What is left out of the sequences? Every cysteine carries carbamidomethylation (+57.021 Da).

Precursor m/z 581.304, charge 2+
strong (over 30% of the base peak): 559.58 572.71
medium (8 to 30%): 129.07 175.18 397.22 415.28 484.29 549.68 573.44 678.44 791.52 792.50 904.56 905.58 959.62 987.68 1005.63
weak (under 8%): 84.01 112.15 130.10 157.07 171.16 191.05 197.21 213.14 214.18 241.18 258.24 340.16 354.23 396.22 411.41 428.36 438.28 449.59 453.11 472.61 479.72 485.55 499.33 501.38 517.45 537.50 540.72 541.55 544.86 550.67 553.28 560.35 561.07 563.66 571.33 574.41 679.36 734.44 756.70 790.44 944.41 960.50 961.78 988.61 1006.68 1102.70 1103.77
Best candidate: RTPESYGPVR
Chance of being right: 99%
Modifications: none
Formula: C50H80N16O16
Theoretical neutral mass: 1160.5938 Da
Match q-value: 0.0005
From protein: RNA recognition motif-containing protein (TGME49_223930, A0A125YNA1)
Observed mass: 1160.593 Da
Peak identities: 175.18 = y1 +R; 428.36 = y4 +GPV; 678.44 = y6 +SY; 904.56 = y8 +PE; 1005.63 = y9 +T; 258.24 = b2 +RT; 484.29 = b4 +PE; 571.33 = b5 +S; 734.44 = b6 +Y; 791.52 = b7 +G; 987.68 = b9 +PV; 354.23 = y3-17; 411.41 = y4-17; 790.44 = y7-17; 241.18 = b2-17; 553.28 = b5-18; 129.07 = a1; 959.62 = a9; 572.71 = parent-18(2+); 679.36 = y6 isotope; 792.50 = b7 isotope; 905.58 = y8 isotope; 1006.68 = y9 isotope

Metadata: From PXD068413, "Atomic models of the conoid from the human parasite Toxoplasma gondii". Sample origin: Toxoplasma gondii. Enzymatic digestion was performed using trypsin. Instrument for these spectra: Orbitrap Eclipse. MS2 resolution: low (0.5 m/z tolerance).